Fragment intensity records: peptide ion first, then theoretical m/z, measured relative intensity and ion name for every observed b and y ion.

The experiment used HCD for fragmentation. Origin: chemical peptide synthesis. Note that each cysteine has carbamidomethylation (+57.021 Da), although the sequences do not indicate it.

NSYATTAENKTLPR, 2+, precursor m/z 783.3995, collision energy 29
175.119 11 y1
202.082 44 b2
272.172 44 y2
365.146 78 b3
385.256 22 y3
436.183 28 b4
486.303 22 y4
515.288 11 y9(2+)
537.230 6 b5
565.812 28 y10(2+)
601.330 33 y11(2+)
614.398 11 y5
682.862 61 y12(2+)
726.378 33 y13(2+)
728.441 28 y6
857.484 44 y7
928.521 67 y8
1029.569 78 y9
1130.616 100 y10
1201.654 89 y11
1294.627 11 b12
1364.717 17 y12

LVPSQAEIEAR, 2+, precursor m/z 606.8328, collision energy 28
213.160 5 b2
246.156 3 y2
375.199 1 y3
488.283 2 y4
500.757 100 y9(2+)
550.291 1 y10(2+)
617.325 3 y5
688.362 6 y6
816.421 5 y7
903.453 7 y8
1000.506 20 y9

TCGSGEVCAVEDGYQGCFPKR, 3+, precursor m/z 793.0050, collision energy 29
175.119 21 y1
262.086 69 b2
303.214 1 y2
319.107 12 b3
382.697 7 y6(2+)
400.267 38 y3
406.139 7 b4
446.727 5 y7(2+)
463.161 2 b5
528.258 2 y8(2+)
547.335 16 y4
556.769 16 y9(2+)
592.203 8 b6
614.282 8 y10(2+)
678.804 12 y11(2+)
691.272 9 b7
707.366 8 y5
728.338 14 y12(2+)
763.856 16 y13(2+)
764.387 57 y6
843.872 39 y14(2+)
851.302 4 b8
892.446 35 y7
893.406 34 y15(2+)
922.339 10 b9
957.927 8 y16(2+)
986.438 30 y17(2+)
1029.954 20 y18(2+)
1055.509 10 y8
1058.465 100 y19(2+)
1112.531 42 y9
1138.480 6 y20(2+)
1227.557 37 y10
1265.477 2 b12
1322.499 2 b13
1356.600 50 y11
1455.669 19 y12
1526.706 13 y13
1686.736 9 y14
1785.805 2 y15

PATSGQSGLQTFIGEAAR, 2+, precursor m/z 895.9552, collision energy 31
169.097 79 b2
175.119 31 y1
246.156 16 y2
270.145 55 b3
317.193 40 y3
357.177 19 b4
414.198 11 b5
446.236 11 y4
503.257 100 y5
542.257 24 b6
616.341 42 y6
629.289 15 b7
686.310 6 b8
763.410 44 y7
799.394 12 b9
811.910 4 y16(2+)
847.429 2 y17(2+)
864.457 67 y8
927.453 7 b10
992.516 69 y9
1028.501 5 b11
1105.600 23 y10
1162.621 73 y11
1175.569 4 b12
1249.654 93 y12
1288.653 6 b13
1377.712 24 y13
1434.734 43 y14
1521.766 38 y15
1622.813 26 y16
1693.850 6 y17

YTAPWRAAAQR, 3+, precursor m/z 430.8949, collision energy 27
175.119 5 y1
265.118 8 b2
429.738 4 y7(2+)
478.265 54 y8(2+)
513.783 100 y9(2+)
516.289 2 y5
564.307 75 y10(2+)

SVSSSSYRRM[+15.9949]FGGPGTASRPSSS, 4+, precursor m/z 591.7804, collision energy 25
106.050 4 y1
187.108 16 b2
193.082 2 y2
274.140 1 b3
310.654 5 y6(2+)
346.172 2 y7(2+)
377.167 2 y4
533.268 2 y5
582.274 2 b17(3+)
620.300 19 y6
663.318 4 b19(3+)
668.650 3 y19(3+)
691.337 8 y7
697.661 7 y20(3+)
709.828 4 b13(2+)
724.680 4 b21(3+)
726.671 100 y21(3+)
753.691 10 b22(3+)
759.694 2 y22(3+)
786.865 7 b15(2+)
837.389 7 b16(2+)
872.907 3 b17(2+)

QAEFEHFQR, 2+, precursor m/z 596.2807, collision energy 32
175.119 53 y1
200.103 28 b2
294.156 38 y4(2+)
303.178 37 y2
329.146 24 b3
358.677 10 y5(2+)
432.212 37 y6(2+)
450.246 90 y3
476.214 2 b4
496.733 18 y7(2+)
532.251 21 y8(2+)
605.257 2 b5
716.347 85 y5
742.315 4 b6
863.416 90 y6
889.384 3 b7
992.458 100 y7
1017.442 4 b8
1063.496 28 y8

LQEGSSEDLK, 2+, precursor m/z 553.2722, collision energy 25
147.113 3 y1
242.150 69 b2
260.197 10 y2
371.193 12 b3
375.224 2 y3
496.730 18 y9(2+)
504.266 2 y4
591.298 5 y5
678.330 4 y6
735.352 30 y7
864.395 100 y8
992.453 3 y9

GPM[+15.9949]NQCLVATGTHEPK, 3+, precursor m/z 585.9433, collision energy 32
147.113 22 y1
155.081 14 b2
244.166 39 y2
334.672 4 y6(2+)
373.208 6 y3
385.196 16 y7(2+)
416.160 12 b4
420.714 18 y8(2+)
470.248 7 y9(2+)
510.267 7 y4
544.218 7 b5
606.806 7 y11(2+)
668.336 38 y6
704.249 41 b6
727.856 11 y13(2+)
756.832 6 b14(2+)
769.384 54 y7
801.374 4 y14(2+)
817.333 34 b7
840.421 100 y8
916.402 7 b8
939.489 27 y9
1052.573 5 y10

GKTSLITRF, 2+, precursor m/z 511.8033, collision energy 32
166.086 3 y1
186.124 46 b2
287.171 8 b3
322.187 2 y2
374.203 2 b4
423.235 9 y3
429.264 4 b8(2+)
483.293 3 y8(2+)
487.287 3 b5
536.319 22 y4
600.372 1 b6
649.403 18 y5
736.435 53 y6
837.483 100 y7